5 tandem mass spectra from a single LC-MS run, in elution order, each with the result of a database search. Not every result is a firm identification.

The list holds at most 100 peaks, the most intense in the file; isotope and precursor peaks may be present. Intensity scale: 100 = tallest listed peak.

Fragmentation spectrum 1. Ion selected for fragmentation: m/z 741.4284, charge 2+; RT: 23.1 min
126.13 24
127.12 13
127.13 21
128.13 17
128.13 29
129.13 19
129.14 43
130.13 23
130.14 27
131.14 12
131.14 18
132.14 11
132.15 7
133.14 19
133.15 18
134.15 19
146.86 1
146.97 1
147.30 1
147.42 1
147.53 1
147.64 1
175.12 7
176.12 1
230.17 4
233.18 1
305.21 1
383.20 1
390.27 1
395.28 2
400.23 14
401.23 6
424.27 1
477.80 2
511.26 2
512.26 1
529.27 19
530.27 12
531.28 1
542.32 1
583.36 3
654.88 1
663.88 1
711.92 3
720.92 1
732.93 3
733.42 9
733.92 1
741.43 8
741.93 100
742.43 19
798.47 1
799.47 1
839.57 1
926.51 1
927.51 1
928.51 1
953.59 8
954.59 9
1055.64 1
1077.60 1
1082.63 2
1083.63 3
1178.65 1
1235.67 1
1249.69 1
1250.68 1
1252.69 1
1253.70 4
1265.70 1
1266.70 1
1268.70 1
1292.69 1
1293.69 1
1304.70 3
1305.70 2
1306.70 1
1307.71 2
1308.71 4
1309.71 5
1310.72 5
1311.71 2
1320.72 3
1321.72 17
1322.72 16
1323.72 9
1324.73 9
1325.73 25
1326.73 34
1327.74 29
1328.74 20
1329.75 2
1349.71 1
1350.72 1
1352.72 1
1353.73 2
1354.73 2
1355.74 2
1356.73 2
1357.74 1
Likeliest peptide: [TMTpro]-TK[TMTpro]DEPQR, 0.70
Neutral mass: 1480.842 Da
Peaks accounted for: y1 (175.12), y3 (400.23), y4 (529.27), b3 (953.59), b4 (1082.63), y3-NH3 (383.20), y4-H2O (511.26), prec 2+ (741.43), whole tag (305.21), tag reporter (126.13), tag reporter (127.12), tag reporter (127.13), tag reporter (128.13), tag reporter (128.13), tag reporter (129.13), tag reporter (129.14), tag reporter (130.13), tag reporter (130.14), tag reporter (131.14), tag reporter (131.14), tag reporter (132.14), tag reporter (132.15), tag reporter (133.14), tag reporter (133.15), tag reporter (134.15), y1 iso1 (176.12), y3 iso1 (401.23), y4-H2O iso1 (512.26), y4 iso1 (530.27), y4 iso2 (531.28), b3 iso1 (954.59)

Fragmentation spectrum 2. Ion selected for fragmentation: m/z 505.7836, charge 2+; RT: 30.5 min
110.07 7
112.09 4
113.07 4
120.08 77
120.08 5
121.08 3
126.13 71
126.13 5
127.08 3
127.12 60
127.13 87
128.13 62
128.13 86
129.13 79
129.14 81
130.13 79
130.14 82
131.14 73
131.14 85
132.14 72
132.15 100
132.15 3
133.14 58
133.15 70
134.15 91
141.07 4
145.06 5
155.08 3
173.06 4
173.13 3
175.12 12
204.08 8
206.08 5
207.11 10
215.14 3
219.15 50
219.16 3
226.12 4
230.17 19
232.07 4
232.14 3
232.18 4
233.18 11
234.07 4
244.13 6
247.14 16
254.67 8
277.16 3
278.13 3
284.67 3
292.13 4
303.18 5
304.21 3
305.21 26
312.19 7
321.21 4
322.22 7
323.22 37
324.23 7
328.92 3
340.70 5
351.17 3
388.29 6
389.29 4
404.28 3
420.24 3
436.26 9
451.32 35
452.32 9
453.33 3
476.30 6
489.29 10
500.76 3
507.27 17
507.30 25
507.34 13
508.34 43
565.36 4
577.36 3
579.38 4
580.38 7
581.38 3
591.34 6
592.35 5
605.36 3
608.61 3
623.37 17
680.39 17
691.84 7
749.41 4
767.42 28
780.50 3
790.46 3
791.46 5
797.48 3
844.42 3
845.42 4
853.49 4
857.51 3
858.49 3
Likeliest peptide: not identified
Neutral mass: 1009.553 Da

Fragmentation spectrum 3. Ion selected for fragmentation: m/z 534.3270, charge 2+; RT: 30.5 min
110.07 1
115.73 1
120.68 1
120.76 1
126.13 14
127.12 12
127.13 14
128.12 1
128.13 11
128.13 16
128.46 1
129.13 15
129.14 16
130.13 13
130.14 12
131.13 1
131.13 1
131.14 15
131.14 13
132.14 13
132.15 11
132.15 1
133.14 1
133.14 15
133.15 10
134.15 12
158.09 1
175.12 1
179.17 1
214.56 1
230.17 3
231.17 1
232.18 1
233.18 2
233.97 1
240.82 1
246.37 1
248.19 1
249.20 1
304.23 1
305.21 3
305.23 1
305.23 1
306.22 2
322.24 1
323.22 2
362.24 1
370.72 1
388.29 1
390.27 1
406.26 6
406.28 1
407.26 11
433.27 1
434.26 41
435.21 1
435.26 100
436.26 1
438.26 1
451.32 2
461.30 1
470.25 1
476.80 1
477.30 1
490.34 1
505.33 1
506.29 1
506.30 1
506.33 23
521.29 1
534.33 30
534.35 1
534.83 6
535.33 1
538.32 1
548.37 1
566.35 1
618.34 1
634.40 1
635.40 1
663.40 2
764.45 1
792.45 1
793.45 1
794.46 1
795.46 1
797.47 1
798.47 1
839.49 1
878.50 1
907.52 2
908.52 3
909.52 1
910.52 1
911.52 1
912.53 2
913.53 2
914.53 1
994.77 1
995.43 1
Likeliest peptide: unknown
Neutral mass: 1066.639 Da

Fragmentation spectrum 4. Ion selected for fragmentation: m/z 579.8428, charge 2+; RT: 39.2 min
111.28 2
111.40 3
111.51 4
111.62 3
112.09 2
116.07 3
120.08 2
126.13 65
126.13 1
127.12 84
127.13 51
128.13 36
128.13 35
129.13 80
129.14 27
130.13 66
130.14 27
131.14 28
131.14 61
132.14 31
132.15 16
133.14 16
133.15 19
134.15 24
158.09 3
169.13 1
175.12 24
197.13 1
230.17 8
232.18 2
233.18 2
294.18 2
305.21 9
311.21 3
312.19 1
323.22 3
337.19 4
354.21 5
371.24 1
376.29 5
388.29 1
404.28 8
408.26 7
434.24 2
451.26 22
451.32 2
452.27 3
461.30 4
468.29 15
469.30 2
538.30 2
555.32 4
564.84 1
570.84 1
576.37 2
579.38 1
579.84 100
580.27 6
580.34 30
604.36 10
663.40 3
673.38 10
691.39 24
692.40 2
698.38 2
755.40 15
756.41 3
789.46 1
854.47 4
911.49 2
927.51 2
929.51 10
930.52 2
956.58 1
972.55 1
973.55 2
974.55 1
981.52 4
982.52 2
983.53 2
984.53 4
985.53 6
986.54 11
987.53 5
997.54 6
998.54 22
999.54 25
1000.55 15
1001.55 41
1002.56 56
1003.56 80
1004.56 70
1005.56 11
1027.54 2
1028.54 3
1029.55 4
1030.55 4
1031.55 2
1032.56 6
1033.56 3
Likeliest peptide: [TMTpro]-VEGTPPVR, 0.45; alternatively [TMTpro]-VGETPPVR, 0.05
Neutral mass: 1157.671 Da
Peaks accounted for, taking the likeliest candidate: y1 (175.12), y3 (371.24), y4 (468.29), y7 (755.40), b1 (404.28), b4 (691.39), y1-NH3 (158.09), y3-NH3 (354.21), y4-NH3 (451.26), b4-H2O (673.38), a1 (376.29), a4 (663.40), prec-H2O 2+ (570.84), prec 2+ (579.84), int. PPV (294.18), Imm-R-NH3 (112.09), whole tag (305.21), tag reporter (126.13), tag reporter (126.13), tag reporter (127.12), tag reporter (127.13), tag reporter (128.13), tag reporter (128.13), tag reporter (129.13), tag reporter (129.14), tag reporter (130.13), tag reporter (130.14), tag reporter (131.14), tag reporter (131.14), tag reporter (132.14), tag reporter (132.15), tag reporter (133.14), tag reporter (133.15), tag reporter (134.15), y4-NH3 iso1 (452.27), y4 iso1 (469.30), prec 2+ iso1 (580.34), b4 iso1 (692.40), y7 iso1 (756.41)

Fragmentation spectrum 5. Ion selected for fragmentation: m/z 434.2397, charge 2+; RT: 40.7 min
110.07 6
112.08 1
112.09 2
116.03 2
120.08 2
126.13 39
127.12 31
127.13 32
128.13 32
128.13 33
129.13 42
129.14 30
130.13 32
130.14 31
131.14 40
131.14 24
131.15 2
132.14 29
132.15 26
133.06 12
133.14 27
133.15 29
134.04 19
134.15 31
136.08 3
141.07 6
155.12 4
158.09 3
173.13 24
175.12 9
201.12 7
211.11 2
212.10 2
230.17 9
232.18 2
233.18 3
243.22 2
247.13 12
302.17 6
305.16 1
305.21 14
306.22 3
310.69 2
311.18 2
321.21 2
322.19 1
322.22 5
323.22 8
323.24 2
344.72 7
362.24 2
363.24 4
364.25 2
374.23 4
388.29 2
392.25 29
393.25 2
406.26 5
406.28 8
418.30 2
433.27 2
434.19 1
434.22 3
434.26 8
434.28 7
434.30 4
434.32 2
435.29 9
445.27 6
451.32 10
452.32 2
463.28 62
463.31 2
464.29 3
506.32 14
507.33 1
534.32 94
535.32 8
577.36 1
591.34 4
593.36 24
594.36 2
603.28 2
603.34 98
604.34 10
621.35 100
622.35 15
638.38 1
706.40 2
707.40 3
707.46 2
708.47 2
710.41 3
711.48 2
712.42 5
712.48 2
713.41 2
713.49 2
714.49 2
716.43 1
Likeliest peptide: unidentified
Neutral mass: 866.465 Da

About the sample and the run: Sample from Homo sapiens. Protease for the digest: trypsin. The instrument in this experiment was Orbitrap Exploris 480; ions were fragmented by HCD.